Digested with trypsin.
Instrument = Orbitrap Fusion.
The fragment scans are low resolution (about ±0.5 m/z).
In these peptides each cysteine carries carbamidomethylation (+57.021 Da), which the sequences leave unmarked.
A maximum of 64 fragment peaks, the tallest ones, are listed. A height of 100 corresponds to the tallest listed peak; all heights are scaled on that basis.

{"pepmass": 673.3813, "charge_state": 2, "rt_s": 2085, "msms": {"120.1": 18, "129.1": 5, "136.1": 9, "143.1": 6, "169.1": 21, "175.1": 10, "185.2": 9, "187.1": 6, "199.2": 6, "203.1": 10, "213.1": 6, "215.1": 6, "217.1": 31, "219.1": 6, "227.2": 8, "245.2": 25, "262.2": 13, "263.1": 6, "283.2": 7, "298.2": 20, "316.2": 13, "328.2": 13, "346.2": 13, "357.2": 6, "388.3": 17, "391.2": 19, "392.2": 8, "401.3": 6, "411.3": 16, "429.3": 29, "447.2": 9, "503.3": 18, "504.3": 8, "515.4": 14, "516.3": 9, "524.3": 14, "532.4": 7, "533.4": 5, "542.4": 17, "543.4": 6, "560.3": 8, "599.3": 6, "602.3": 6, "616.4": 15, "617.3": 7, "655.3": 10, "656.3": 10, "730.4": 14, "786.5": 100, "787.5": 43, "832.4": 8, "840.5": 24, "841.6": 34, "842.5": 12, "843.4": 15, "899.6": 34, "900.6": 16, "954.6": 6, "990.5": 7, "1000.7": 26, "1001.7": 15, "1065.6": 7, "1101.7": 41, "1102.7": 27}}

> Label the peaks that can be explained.
y1 +R = 175.1; y3 +NV = 388.3; y4 +D = 503.3; y5 +I = 616.4; y7 +IG = 786.5; y8 +L = 899.6; y9 +T = 1000.7; y10 +T = 1101.7; b2 +LM = 245.2; b3 +T = 346.2; b4 +T = 447.2; b5 +L = 560.3; b7 +IG = 730.4; b8 +I = 843.4; y5-NH3 = 599.3; b2-H2O = 227.2; b3-H2O = 328.2; b4-H2O = 429.3; b5-H2O = 542.4; a2 = 217.1; a5 = 532.4; y6-H2O or b6-H2O = 655.3; y4 13C = 504.3; b5-H2O 13C = 543.4; y5 13C = 617.3; y7 13C = 787.5; y8 13C = 900.6; y9 13C = 1001.7; y10 13C = 1102.7

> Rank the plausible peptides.
LMTTLIGIDNVR
Probability correct: 99%

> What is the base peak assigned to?
The peak at m/z 786.5 belongs to y7, i.e. the last 7 residues (IGIDNVR), charge 1+.

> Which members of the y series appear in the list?
y1, y3, y4, y5, y7, y8, y9 and y10.